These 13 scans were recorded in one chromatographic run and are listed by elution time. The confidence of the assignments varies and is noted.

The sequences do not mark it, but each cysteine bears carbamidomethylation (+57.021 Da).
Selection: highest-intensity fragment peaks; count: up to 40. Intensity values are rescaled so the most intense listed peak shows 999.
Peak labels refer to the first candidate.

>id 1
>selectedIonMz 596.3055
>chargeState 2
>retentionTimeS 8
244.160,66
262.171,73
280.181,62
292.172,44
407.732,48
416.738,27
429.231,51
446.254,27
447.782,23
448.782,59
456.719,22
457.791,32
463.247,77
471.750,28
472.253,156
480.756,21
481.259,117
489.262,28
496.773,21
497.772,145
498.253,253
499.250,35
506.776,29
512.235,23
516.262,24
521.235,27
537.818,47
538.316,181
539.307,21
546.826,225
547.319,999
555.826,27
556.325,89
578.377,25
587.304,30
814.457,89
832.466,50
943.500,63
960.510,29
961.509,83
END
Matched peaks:
y2	280.181
b2	292.172
b3	429.231
b4	516.262
b7²⁺	456.719
y2-H2O	262.171
y5-H3PO4	578.377
b4-H2O	498.253
b7-H3PO4	814.457
b7-H3PO4²⁺	407.732
b8-H3PO4	943.500
b8-H3PO4²⁺	472.253
b8-H2O²⁺	512.235
p-H3PO4²⁺	547.319
p-H2O²⁺	587.304
Peptide call: R(+6.02)EHSPS(+79.97)K(+4.03)EK(+4.03) (weak, 60%); else R(+6.02)EHS(+79.97)PSK(+4.03)EK(+4.03) (very weak, 35%)

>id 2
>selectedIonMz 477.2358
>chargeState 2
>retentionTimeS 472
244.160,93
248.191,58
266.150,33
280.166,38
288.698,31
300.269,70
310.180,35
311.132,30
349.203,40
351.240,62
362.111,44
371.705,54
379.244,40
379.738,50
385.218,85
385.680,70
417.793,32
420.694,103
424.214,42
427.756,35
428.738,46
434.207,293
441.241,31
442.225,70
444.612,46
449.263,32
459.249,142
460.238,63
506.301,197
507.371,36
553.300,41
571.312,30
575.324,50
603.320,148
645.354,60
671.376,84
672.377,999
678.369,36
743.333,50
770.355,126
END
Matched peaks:
y2	248.191
y7	743.333
y8²⁺	420.694
y7-H3PO4	645.354
y8-H3PO4²⁺	371.705
b3-H2O	280.166
b5-H3PO4	424.214
Peptide call: LPSGS(+79.97)PSPK(+4.03) (very weak, 30%); else LPSGSPS(+79.97)PK(+4.03) (very weak, 20%); else LPS(+79.97)GSPSPK(+4.03) (very weak, 20%)

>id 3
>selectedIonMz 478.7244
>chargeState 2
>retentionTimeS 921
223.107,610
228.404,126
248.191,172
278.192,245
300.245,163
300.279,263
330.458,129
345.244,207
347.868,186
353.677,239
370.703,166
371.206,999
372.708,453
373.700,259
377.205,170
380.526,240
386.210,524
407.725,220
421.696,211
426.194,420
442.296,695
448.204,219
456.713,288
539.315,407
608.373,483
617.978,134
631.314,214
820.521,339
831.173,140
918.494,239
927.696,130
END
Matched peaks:
y2	248.191
y3	345.244
y4	442.296
y6²⁺	353.677
y6-H3PO4	608.373
a2	223.107
Peptide call: YSPS(+79.97)PPPK(+4.03) (weak, 40%)

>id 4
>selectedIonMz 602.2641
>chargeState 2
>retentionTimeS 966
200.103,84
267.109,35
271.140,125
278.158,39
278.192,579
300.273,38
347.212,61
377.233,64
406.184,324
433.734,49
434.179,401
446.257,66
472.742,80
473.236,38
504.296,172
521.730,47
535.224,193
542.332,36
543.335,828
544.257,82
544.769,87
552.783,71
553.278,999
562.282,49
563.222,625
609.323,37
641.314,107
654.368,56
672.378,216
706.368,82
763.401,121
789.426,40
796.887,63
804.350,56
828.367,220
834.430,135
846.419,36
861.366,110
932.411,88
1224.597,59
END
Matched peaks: no ion series assigned
Peptide call: no confident match

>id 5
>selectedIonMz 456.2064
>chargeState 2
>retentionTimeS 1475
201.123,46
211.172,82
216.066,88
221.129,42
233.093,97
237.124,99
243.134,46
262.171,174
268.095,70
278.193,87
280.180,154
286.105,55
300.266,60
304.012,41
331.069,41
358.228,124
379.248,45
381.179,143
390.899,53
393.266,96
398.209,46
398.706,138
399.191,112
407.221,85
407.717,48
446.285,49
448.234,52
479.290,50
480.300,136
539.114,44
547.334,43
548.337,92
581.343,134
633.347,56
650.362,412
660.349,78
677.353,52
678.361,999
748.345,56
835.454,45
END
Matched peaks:
y2	280.180
y3	393.266
y4	480.300
y5	581.343
y6	748.345
b2	331.069
y2-H2O	262.171
y6-H3PO4	650.362
b2-H3PO4	233.093
p-H3PO4²⁺	407.221
Peptide call: YS(+79.97)TSLEK(+4.03) (very strong, 99%)
Matched intensity: 32% | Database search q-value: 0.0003

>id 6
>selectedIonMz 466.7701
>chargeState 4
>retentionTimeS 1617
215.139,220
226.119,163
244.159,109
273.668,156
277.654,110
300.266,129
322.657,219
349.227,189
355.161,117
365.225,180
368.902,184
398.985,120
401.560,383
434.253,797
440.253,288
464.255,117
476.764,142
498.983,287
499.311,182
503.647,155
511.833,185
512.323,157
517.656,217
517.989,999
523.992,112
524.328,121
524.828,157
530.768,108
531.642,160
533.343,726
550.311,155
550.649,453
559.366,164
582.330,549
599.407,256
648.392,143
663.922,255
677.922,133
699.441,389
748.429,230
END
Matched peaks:
y3	365.225
y9²⁺	582.330
y10²⁺	648.392
y12²⁺	748.429
y13³⁺	531.642
y13⁴⁺	398.985
y14³⁺	550.649
b2	215.139
b5	440.253
y7-NH3²⁺	476.764
y9-H3PO4²⁺	533.343
y10-H3PO4²⁺	599.407
y11-H3PO4²⁺	663.922
y12-H3PO4²⁺	699.441
int(GPA)	226.119
int(GPAE)	355.161
Peptide call: TLGPAEK(+4.03)PPLR(+6.02)R(+6.02)S(+79.97)PSR(+6.02) (strong, 95%)
Matched intensity: 44% | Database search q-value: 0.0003

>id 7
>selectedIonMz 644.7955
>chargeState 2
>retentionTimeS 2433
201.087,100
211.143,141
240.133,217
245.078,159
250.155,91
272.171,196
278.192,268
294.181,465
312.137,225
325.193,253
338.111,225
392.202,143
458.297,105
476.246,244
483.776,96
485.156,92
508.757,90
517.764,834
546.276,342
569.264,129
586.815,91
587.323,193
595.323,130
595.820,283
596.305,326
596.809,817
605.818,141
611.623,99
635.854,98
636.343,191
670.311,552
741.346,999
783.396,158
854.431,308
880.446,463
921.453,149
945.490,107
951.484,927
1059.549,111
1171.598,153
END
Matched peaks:
y3	325.193
y5	569.264
y6	670.311
y7	741.346
y8	854.431
y9	951.484
y9²⁺	476.246
b3	338.111
y10-H3PO4²⁺	517.764
y11-H3PO4²⁺	546.276
b3-H3PO4	240.133
int(PL)	211.143
int(ED)	245.078
Peptide call: VGT(+79.97)PLATEDSGR(+6.02) (very strong, 99%)
Matched intensity: 50% | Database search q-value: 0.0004

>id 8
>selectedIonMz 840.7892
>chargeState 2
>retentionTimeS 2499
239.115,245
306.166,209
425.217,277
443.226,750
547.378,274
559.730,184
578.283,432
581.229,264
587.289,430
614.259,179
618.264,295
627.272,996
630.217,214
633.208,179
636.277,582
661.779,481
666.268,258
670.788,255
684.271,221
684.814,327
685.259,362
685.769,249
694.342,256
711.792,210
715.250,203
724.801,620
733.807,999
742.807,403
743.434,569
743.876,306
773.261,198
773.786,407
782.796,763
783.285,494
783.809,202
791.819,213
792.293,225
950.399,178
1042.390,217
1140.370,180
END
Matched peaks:
y3	306.166
y4	443.226
y12²⁺	685.259
b6	633.208
y4-H2O	425.217
y9-H3PO4	950.399
y12-H3PO4²⁺	636.277
b8-H3PO4	773.261
b11-H3PO4	1140.370
Peptide call: GSS(+79.97)PSHS(+79.97)ATS(+79.97)VHTSV (very weak, 35%); else GSS(+79.97)PSHS(+79.97)AT(+79.97)SVHTSV (very weak, 35%); else GS(+79.97)SPSHS(+79.97)ATS(+79.97)VHTSV (very weak, 5%); else GS(+79.97)SPSHS(+79.97)AT(+79.97)SVHTSV (very weak, 5%)

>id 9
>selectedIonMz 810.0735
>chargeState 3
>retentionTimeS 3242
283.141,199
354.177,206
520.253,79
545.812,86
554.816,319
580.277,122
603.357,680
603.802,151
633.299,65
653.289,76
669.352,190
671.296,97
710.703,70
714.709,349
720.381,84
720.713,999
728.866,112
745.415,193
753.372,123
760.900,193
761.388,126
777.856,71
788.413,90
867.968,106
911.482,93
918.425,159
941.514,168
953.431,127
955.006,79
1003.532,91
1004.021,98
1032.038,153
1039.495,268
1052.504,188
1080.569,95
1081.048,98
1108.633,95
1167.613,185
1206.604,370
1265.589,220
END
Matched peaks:
y11	1206.604
y11²⁺	603.802
y21²⁺	1052.504
y23³⁺	753.372
y11-H3PO4	1108.633
y11-H3PO4²⁺	554.816
y15-H3PO4²⁺	745.415
y18-H3PO4²⁺	867.968
y19-H3PO4²⁺	911.482
y20-H3PO4²⁺	955.006
y21-H3PO4²⁺	1003.532
y22-H3PO4²⁺	1032.038
y23-H3PO4²⁺	1080.569
int(PGQ)	283.141
Peptide call: VAPGPSSGSTPGQVPGSSALSS(+79.97)PR(+6.02)R(+6.02) (weak, 50%); else VAPGPSSGSTPGQVPGSSALS(+79.97)SPR(+6.02)R(+6.02) (very weak, 15%); else VAPGPSSGSTPGQVPGSS(+79.97)ALSSPR(+6.02)R(+6.02) (very weak, 10%); else VAPGPSSGSTPGQVPGS(+79.97)SALSSPR(+6.02)R(+6.02) (very weak, 10%)

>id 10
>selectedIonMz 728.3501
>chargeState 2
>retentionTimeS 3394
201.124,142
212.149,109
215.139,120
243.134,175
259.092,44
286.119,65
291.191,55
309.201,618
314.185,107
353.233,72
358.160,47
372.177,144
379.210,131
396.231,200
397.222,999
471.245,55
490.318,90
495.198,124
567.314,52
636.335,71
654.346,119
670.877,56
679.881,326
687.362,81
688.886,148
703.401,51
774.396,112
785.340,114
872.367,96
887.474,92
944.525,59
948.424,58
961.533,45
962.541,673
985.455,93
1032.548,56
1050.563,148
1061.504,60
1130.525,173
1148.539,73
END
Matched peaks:
y7	785.340
y8	872.367
y9	985.455
b2	243.134
b3	372.177
b4	471.245
y7-H3PO4	687.362
y8-H3PO4	774.396
y9-H3PO4	887.474
a2	215.139
Peptide call: IEEVLSPEGS(+79.97)PSK(+4.03) (moderate, 65%); else IEEVLSPEGSPS(+79.97)K(+4.03) (very weak, 20%)

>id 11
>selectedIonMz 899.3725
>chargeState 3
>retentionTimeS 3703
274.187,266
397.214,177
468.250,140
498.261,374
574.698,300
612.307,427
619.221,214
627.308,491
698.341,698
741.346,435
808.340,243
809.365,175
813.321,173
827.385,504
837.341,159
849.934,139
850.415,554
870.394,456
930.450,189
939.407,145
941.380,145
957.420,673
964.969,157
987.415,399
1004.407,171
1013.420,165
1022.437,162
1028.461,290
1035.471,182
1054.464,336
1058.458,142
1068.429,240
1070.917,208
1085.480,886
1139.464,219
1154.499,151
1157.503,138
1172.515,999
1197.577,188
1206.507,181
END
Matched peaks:
y3	397.214
y4	468.250
y6	612.307
y7	741.346
y8	870.394
y9	957.420
y10	1028.461
y11	1085.480
y12	1172.515
y9-H2O	939.407
y12-H2O	1154.499
b13-H3PO4	1068.429
b14-H3PO4	1139.464
Peptide call: GGAGGEAS(+79.97)DPESAASSLSGASEEGSASER(+6.02) (moderate, 65%); else GGAGGEASDPES(+79.97)AASSLSGASEEGSASER(+6.02) (very weak, 15%)

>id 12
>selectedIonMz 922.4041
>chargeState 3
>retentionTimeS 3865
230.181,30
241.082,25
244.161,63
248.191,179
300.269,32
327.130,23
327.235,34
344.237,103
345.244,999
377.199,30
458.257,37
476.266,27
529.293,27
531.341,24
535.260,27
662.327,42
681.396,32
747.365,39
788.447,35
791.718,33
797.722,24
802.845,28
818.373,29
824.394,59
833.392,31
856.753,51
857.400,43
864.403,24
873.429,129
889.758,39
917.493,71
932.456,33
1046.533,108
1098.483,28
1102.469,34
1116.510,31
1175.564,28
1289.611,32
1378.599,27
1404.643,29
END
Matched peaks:
y2	248.191
y3	345.244
y5	531.341
y7	788.447
y8	917.493
y9	1046.533
y10	1175.564
y11	1289.611
y12	1404.643
b3	377.199
b4	476.266
b6	662.327
b8	833.392
b9	932.456
y2-H2O	230.181
y3-H2O	327.235
b2-H2O	244.161
b4-H2O	458.257
b5-H2O	529.293
b11-H3PO4	1116.510
b13-H3PO4	1378.599
p-H3PO4³⁺	889.758
Peptide call: EK(+4.03)DVADGNVS(+79.97)DFDNEEEEQSVPPK(+4.03) (very strong, 99%)
Matched intensity: 72% | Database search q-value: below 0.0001

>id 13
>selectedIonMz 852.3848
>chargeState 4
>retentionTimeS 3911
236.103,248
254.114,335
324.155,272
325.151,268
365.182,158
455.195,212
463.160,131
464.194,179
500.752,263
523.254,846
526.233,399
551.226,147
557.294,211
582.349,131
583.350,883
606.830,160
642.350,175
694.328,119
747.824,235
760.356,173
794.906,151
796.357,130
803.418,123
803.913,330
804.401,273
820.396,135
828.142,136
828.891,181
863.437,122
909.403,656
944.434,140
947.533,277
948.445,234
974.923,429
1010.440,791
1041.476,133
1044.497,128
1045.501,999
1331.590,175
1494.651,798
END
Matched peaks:
y5	583.350
y8	948.445
y9	1045.501
y9²⁺	523.254
y13²⁺	694.328
b3	464.194
b4	551.226
b11	1331.590
b12	1494.651
b12²⁺	747.824
b13²⁺	796.357
b15²⁺	909.403
b16²⁺	974.923
b17²⁺	1010.440
y9-H3PO4	947.533
int(PPE)	324.155
int(PPEM)	455.195
int(PPST(+79.97))	463.160
int(PPEMA)	526.233
Peptide call: YYHSPTNTVHMYPPEMAPSSAPPST(+79.97)PPTHK(+4.03) (moderate, 65%); else YYHSPTNTVHMYPPEMAPSSAPPS(+79.97)TPPTHK(+4.03) (very weak, 20%)

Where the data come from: The sample was taken from Homo sapiens. Digested with trypsin. Which instrument and fragmentation? Q Exactive HF-X and HCD.